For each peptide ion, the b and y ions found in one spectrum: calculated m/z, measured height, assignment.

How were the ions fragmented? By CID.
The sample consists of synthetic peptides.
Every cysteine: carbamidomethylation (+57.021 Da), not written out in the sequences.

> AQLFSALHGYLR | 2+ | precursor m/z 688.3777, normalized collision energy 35
1. 200.103  10.0 b2
2. 288.203  6.0 y2
3. 313.187  25.0 b3
4. 415.238  5.0 y7^2
5. 451.266  8.0 y3
6. 458.754  9.0 y8^2
7. 460.255  6.0 b4
8. 508.288  78.0 y4
9. 532.288  33.0 y9^2
10. 547.287  3.0 b5
11. 588.830  84.0 y10^2
12. 601.322  3.0 b11^2
13. 618.325  10.0 b6
14. 645.347  96.0 y5
15. 652.859  9.0 y11^2
16. 731.409  12.0 b7
17. 758.431  50.0 y6
18. 829.468  40.0 y7
19. 868.468  47.0 b8
20. 916.500  100.0 y8
21. 925.489  9.0 b9
22. 1063.568  72.0 y9
23. 1088.552  10.0 b10
24. 1176.652  41.0 y10
25. 1201.636  15.0 b11

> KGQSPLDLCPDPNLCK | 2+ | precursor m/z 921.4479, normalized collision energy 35
1. 307.143  6.0 y2
2. 401.214  2.0 b4
3. 420.228  4.0 y3
4. 534.270  2.0 y4
5. 611.351  4.0 b6
6. 616.276  2.0 y10^2
7. 631.323  96.0 y5
8. 711.838  3.0 b13^2
9. 721.344  3.0 y12^2
10. 726.378  22.0 b7
11. 746.350  3.0 y6
12. 764.860  1.0 y13^2
13. 768.380  3.0 b14^2
14. 828.890  5.0 y14^2
15. 839.462  12.0 b8
16. 843.403  17.0 y7
17. 848.395  5.0 b15^2
18. 857.400  15.0 y15^2
19. 999.493  16.0 b9
20. 1003.434  11.0 y8
21. 1116.518  23.0 y9
22. 1211.573  100.0 b11
23. 1231.545  5.0 y10
24. 1422.668  2.0 b13
25. 1441.681  8.0 y12
26. 1528.713  2.0 y13
27. 1535.752  6.0 b14
28. 1695.783  1.0 b15

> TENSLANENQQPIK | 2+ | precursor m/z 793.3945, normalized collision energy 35
1. 345.140  4.9 b3
2. 357.250  50.0 y3
3. 432.173  4.9 b4
4. 485.308  12.2 y4
5. 545.257  12.2 b5
6. 577.812  1.2 y10^2
7. 613.367  9.8 y5
8. 616.294  11.0 b6
9. 621.328  1.2 y11^2
10. 678.349  28.1 y12^2
11. 727.410  32.9 y6
12. 730.337  4.9 b7
13. 856.452  23.2 y7
14. 859.379  8.5 b8
15. 970.495  72.0 y8
16. 973.422  4.9 b9
17. 1041.532  100.0 y9
18. 1101.481  11.0 b10
19. 1154.616  15.9 y10
20. 1229.539  35.4 b11
21. 1241.648  11.0 y11
22. 1326.592  1.2 b12
23. 1355.691  4.9 y12
24. 1439.676  14.6 b13

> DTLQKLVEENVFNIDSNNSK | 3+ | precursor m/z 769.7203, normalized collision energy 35
1. 234.145  2.0 y2
2. 330.166  2.0 b3
3. 332.648  1.0 y6^2
4. 348.188  4.0 y3
5. 389.190  1.0 y7^2
6. 399.740  2.0 b7^2
7. 446.212  5.0 y8^2
8. 458.225  5.0 b4
9. 462.231  8.0 y4
10. 464.261  2.0 b8^2
11. 519.746  18.0 y9^2
12. 528.782  3.0 b9^2
13. 549.263  19.0 y5
14. 569.280  8.0 y10^2
15. 585.804  23.0 b10^2
16. 586.320  26.0 b5
17. 626.302  12.0 y11^2
18. 635.338  96.0 b11^2
19. 664.290  68.0 y6
20. 690.823  10.0 y12^2
21. 699.404  16.0 b6
22. 708.872  33.0 b12^2
23. 755.344  44.0 y13^2
24. 777.374  17.0 y7
25. 798.472  18.0 b7
26. 804.879  4.0 y14^2
27. 822.436  100.0 b14^2
28. 861.421  12.0 y15^2
29. 879.949  15.0 b15^2
30. 891.417  44.0 y8
31. 923.465  16.0 b16^2
32. 925.468  11.0 y16^2
33. 927.515  13.0 b8
34. 980.487  7.0 b17^2
35. 989.497  7.0 y17^2
36. 1037.508  18.0 b18^2
37. 1038.485  72.0 y9
38. 1046.039  5.0 y18^2
39. 1056.557  14.0 b9
40. 1081.024  10.0 b19^2
41. 1096.563  7.0 y19^2
42. 1137.553  3.0 y10
43. 1170.600  13.0 b10
44. 1251.596  3.0 y11
45. 1269.668  16.0 b11
46. 1416.737  2.0 b12

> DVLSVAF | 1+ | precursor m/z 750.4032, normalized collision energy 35
1. 215.103  2.0 b2
2. 237.123  2.0 y2
3. 328.187  4.0 b3
4. 336.192  2.0 y3
5. 415.219  7.0 b4
6. 423.224  5.0 y4
7. 514.287  29.0 b5
8. 536.308  5.0 y5
9. 585.324  100.0 b6
10. 635.376  1.0 y6

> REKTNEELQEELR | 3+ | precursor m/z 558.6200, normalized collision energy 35
1. 175.119  7.0 y1
2. 258.150  3.0 b4^2
3. 286.151  8.0 b2
4. 288.203  25.0 y2
5. 315.172  5.0 b5^2
6. 337.677  9.0 y5^2
7. 379.693  7.0 b6^2
8. 394.219  15.0 y6^2
9. 414.246  4.0 b3
10. 417.246  30.0 y3
11. 444.215  43.0 b7^2
12. 458.740  4.0 y7^2
13. 500.757  80.0 b8^2
14. 515.294  23.0 b4
15. 523.262  7.0 y8^2
16. 546.288  100.0 y4
17. 564.786  3.0 b9^2
18. 580.283  2.0 y9^2
19. 629.337  27.0 b5
20. 630.807  8.0 y10^2
21. 674.347  91.0 y5
22. 693.828  14.0 b11^2
23. 694.854  16.0 y11^2
24. 750.370  12.0 b12^2
25. 758.379  20.0 b6
26. 759.376  9.0 y12^2
27. 787.431  27.0 y6
28. 887.422  23.0 b7
29. 916.473  10.0 y7
30. 1000.506  10.0 b8

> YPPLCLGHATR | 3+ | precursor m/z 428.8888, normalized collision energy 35
1. 261.123  10.0 b2
2. 407.703  1.0 y7^2
3. 512.771  100.0 y9^2
4. 561.298  6.0 y10^2